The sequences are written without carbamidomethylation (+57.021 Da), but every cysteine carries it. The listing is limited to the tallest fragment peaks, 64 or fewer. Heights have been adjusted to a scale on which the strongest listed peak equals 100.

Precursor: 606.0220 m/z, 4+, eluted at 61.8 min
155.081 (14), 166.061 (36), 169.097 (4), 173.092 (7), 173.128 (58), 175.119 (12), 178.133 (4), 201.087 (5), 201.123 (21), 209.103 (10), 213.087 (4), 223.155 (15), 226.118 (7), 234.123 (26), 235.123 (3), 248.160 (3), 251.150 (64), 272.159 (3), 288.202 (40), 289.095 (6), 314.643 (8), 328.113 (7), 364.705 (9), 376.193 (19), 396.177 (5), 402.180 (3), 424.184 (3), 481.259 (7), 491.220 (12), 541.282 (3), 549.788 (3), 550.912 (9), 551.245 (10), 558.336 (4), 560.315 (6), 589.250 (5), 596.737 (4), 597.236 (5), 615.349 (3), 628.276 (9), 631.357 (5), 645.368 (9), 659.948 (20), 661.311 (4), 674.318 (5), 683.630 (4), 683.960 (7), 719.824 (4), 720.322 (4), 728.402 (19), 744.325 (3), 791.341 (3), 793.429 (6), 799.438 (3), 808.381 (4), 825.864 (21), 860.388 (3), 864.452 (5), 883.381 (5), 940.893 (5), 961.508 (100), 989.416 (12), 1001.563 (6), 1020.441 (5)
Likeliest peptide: SIATAPDDPDRAGFSEYHDGGSR
Confidence: near certain, 99%
Competing matches: none
PTMs: none
Precursor mass error: -1.7 ppm
Cleavages seen: 13 of 22
Measured neutral mass: 2420.059 Da
Stretches of unproven order: S1-I2, P9-D10, R11-E16, G20-S22
Fragment annotation: a2 173.128 | y1 175.119 | b2 201.123 | b3 272.159 | y6++ 314.643 | int PDD 328.113 | y4 376.193 | y7++ 396.177 | y5 491.220 | y15+++ 550.912 | y15+++ 13C 551.245 | y16+++ 589.250 | y6 628.276 | y18+++ 659.948 | y19+++ 683.630 | y19+++ 13C 683.960 | y13++ 719.824 | y13++ 13C 720.322 | y7 791.341 | y15++ 825.864 | y16++ 883.381 | y17++ 940.893 | y18++ 989.416

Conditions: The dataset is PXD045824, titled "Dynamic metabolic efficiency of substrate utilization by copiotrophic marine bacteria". Species in the dataset: Alteromonas macleodii and Ruegeria pomeroyi DSS-3. Conditions of this sample: strain: DSS-3; material: cells; medium: acetate. Proteolytic enzyme: trypsin. Analysis was carried out on Orbitrap Fusion.